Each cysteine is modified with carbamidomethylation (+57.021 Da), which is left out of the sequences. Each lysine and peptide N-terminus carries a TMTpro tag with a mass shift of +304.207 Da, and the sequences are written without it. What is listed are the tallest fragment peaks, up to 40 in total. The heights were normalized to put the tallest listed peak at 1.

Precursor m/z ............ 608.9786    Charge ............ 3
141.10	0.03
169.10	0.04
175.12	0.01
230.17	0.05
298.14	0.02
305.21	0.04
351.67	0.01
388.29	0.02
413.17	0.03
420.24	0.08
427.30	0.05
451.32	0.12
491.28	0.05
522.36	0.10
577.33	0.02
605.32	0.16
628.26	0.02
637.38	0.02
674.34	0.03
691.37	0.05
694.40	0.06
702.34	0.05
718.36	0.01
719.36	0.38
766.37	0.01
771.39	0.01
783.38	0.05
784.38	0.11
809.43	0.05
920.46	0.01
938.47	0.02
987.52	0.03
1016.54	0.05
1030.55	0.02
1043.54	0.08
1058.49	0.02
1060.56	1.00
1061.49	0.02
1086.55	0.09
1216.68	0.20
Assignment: DANNPAEN[+0.9840]GDAK, 0.99
PTMs: deamidation on N8
Molecular formula: C63[13C]14H123N17[15N]4O29
Monoisotopic mass: 1823.9147 Da
Mass error: -0.4 ppm
Intensity explained: 39%
Bond coverage: 10 of 11
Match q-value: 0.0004
Residues whose order the peaks leave open: P5-A6
Assigned peaks: int(PAE) 298.14, cleaved tag 305.21, int(PAEN[+0.9840]) 413.17, b1 420.24, y1 451.32, b2 491.28, y2 522.36, a3 577.33, b3 605.32, y3 637.38, a4 691.37, y4 694.40, b4-NH3 702.34, b4 719.36, y5 809.43, y6-H2O 920.46, y6 938.47

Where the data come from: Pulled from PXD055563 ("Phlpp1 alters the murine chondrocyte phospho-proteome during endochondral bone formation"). The sample analysed here came from Mus musculus. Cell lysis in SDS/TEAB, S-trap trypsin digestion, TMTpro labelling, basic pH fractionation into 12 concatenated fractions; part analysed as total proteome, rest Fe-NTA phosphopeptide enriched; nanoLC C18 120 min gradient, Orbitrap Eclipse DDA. Sample details: material: chondrocytes; extract: total protein (unenriched); fraction: 10. Proteins were digested with trypsin.